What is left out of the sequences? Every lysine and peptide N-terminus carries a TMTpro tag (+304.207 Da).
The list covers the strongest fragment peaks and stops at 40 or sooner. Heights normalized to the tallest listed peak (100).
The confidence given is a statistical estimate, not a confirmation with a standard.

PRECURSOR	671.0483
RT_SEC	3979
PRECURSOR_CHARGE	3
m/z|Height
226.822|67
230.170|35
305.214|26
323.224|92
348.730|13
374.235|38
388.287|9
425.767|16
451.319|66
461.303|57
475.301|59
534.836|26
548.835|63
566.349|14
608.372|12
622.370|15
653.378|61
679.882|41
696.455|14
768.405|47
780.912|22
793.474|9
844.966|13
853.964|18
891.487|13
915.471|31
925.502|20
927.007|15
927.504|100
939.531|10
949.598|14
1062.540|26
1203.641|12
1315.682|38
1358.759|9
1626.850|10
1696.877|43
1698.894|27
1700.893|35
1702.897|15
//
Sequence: no peptide assigned
Observed mass: 2010.123 Da

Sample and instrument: Proteins were subjected to digestion with trypsin. The experiment used Orbitrap Fusion Lumos as its mass spectrometer.